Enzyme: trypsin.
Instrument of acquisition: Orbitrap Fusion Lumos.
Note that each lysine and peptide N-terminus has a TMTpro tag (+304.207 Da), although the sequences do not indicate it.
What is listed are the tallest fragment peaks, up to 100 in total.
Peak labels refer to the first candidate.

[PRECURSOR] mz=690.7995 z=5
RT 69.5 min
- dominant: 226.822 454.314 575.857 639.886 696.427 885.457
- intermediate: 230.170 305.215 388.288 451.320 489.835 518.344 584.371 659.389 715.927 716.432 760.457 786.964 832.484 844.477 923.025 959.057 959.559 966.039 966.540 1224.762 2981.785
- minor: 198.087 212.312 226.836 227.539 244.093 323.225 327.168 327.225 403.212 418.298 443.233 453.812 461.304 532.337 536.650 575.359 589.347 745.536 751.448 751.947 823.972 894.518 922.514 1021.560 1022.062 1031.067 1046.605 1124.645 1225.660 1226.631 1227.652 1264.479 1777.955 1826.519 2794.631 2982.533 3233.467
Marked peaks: 403.212 = y3 +PMR; 885.457 = y8; 443.233 = y8 2+; 659.389 = y9 2+ +K; 715.927 = y10 2+ +I; 751.448 = y11 2+ +A; 786.964 = y12 2+ +A; 844.477 = y13 2+ +D; 922.514 = y15 2+ +GV; 966.039 = y16 2+ +S; 454.314 = b3 2+ +GLK; 489.835 = b4 2+ +A; 518.344 = b5 2+ +G; 575.857 = b6 2+ +D; 639.886 = b7 2+ +Q; 696.427 = b8 2+ +I; 760.457 = b9 2+ +Q; 832.484 = b11 2+ +SG; 1021.560 = y17-NH3 2+; 1227.652 = y21-H2O 2+; 751.947 = b9-NH3 2+; 823.972 = b11-NH3 2+; 966.540 = b14-NH3 2+; 244.093 = int(DQ); 305.215 = cleaved tag; 716.432 = y10 2+ 13C; 1022.062 = y17-NH3 2+ 13C
Peptide matches:
- GLKAGDQIQSGVDAAIKPGNTLPMR (prob. 0.99)
Modifications: only the fixed ones
Elemental formula: C132[13C]21H260N36[15N]6O44S
Error: -1.0 ppm
Bonds covered: 16 of 24
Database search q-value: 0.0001
Precursor neutral mass: 3448.961 Da
Residues whose order the peaks leave open: G1-K3, P18-L22, P23-R25